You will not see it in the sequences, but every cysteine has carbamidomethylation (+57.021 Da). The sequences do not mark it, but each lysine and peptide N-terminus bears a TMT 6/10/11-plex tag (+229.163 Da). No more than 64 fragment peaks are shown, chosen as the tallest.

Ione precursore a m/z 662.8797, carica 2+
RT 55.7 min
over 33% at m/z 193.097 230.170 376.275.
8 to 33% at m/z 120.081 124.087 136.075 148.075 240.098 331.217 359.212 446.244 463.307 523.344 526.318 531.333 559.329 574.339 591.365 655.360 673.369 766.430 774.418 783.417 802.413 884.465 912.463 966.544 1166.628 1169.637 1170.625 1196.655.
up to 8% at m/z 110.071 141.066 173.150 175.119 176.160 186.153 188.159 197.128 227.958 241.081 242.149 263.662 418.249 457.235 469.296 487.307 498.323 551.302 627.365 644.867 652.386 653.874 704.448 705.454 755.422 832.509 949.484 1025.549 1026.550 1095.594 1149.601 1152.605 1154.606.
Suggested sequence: ESINEFK
Assignment confidence: 0.99
Next best: none found
Calculated mass: 1323.7440 Da | Mass error: +0.6 ppm | Explained intensity: 45% | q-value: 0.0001 | Observed mass: 1323.745 Da | Order not shown by the fragments: none
Interpreted peaks:
mz,ion
376.28,y1
523.34,y2
652.39,y3
766.43,y4
966.54,y6
359.21,b1
446.24,b2
559.33,b3
673.37,b4
802.41,b5
949.48,b6
655.36,b4-H2O
331.22,a1
418.25,a2
531.33,a3
774.42,a5
653.87,precursor-H2O 2+
120.08,immonium F
230.17,cleaved tag

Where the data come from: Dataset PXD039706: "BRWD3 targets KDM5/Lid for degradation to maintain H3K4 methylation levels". The sample originates from Drosophila melanogaster. Proteins were subjected to digestion with trypsin. MS2 spectra: HCD, acquired on Orbitrap Fusion.